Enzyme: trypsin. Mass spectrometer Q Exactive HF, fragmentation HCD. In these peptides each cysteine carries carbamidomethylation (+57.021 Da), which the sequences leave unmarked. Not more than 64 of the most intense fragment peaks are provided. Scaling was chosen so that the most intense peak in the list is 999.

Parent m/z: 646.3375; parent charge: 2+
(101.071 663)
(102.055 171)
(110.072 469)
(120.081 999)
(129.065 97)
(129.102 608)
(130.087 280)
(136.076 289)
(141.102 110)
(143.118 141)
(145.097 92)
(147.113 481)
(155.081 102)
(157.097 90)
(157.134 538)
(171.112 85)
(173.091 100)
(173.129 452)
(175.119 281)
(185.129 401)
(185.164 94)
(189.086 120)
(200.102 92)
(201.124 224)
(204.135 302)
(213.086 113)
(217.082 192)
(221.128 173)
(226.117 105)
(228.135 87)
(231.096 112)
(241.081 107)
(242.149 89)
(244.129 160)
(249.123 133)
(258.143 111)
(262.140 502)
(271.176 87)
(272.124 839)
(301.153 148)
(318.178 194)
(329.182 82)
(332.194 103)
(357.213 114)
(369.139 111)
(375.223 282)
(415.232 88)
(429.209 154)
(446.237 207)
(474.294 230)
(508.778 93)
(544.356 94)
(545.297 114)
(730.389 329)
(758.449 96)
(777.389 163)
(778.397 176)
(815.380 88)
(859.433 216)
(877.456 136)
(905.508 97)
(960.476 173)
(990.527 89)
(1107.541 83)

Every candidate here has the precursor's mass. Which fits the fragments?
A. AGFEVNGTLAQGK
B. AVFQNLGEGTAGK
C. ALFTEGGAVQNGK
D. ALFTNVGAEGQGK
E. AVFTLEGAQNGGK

Option C, ALFTEGGAVQNGK. Matched ions (b and y): 6 for A, 7 for B, 11 for C, 7 for D and 4 for E.

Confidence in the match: 0.99
Annotated peaks: 101.071 is immonium Q; 102.055 is immonium E; 120.081 is immonium F; 129.102 is y1-H2O; 130.087 is y1-NH3; 147.113 is y1; 157.134 is a2; 185.129 is b2; 204.135 is y2; 228.135 is internal GAV; 301.153 is y3-NH3; 318.178 is y3; 332.194 is b3; 415.232 is b4-H2O; 429.209 is y4-NH3; 446.237 is y4; 545.297 is y5; 730.389 is y8; 859.433 is y9; 960.476 is y10; 1107.541 is y11